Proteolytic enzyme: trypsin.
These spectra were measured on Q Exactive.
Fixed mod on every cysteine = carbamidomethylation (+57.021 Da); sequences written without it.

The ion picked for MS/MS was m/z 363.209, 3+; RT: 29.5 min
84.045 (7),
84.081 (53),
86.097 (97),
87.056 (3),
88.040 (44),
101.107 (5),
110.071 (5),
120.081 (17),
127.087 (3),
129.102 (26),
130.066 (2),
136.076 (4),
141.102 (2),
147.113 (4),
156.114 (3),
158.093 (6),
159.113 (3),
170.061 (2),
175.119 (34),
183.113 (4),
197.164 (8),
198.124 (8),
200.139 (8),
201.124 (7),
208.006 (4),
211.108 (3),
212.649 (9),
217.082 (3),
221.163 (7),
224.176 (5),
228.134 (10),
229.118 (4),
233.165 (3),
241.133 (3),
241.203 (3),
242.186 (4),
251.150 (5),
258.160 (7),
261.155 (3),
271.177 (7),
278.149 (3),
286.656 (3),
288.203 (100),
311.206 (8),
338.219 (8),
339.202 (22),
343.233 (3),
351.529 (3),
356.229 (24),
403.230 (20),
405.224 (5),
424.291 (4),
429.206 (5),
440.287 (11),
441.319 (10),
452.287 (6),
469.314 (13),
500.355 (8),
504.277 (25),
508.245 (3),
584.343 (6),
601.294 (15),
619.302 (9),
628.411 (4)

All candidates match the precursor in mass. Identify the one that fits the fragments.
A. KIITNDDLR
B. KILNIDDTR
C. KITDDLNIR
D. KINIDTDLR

D fits best.

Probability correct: 0.99
Fragment assignments:
y1	175.12
y2	288.20
y3	403.23
y4	504.28
y5	619.30
b2	242.19
b3	356.23
b4	469.31
b5	584.34
y1-NH3	158.09
y2-NH3	271.18
y5-H2O	601.29
b2-H2O	224.18
b3-H2O	338.22
b3-NH3	339.20
b4-NH3	452.29
a1	101.11
a4	441.32
int IN-CO	200.14
int ID-CO	201.12
int DT	217.08
int IN	228.13
int ID	229.12
immonium K-NH3	84.08
immonium L/I	86.10
immonium N	87.06
immonium D	88.04